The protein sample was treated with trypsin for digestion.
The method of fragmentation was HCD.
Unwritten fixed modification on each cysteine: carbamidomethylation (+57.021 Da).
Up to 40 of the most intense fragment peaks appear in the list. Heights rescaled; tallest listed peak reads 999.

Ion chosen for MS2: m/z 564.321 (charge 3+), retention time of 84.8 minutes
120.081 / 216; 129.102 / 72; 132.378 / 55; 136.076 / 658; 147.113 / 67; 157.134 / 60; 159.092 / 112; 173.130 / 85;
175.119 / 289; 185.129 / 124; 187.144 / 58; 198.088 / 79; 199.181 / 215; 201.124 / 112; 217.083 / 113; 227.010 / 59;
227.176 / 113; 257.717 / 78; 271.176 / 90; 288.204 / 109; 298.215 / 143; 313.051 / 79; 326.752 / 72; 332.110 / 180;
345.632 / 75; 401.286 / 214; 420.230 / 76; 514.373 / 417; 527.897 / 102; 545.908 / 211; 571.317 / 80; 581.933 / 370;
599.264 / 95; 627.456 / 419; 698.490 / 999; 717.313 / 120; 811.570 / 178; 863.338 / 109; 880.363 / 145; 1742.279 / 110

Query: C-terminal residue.
It is arginine (R).

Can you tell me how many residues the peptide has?
It has 15 residues.

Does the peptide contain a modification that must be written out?
No modifications to list.

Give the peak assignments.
{"136.076": "immonium Y", "157.134": "internal IA-28", "175.119": "y1", "185.129": "internal IA", "199.181": "internal LL-28", "217.083": "b2", "227.176": "internal LL", "271.176": "y2-17", "288.204": "y2", "298.215": "internal IAL", "332.110": "b3", "401.286": "y3", "514.373": "y4", "627.456": "y5", "698.490": "y6", "717.313": "b7", "811.570": "y7", "863.338": "b8-17", "880.363": "b8"}

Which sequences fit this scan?
- SEDLTGNYIALLILR (prob. 0.99)

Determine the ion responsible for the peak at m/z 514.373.
The peak at m/z 514.373 comes from y4, that is, the last 4 residues (LILR), charge 1+.

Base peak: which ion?
The peak at m/z 698.490 is assigned to y6, which represents the last 6 residues (ALLILR), charge 1+.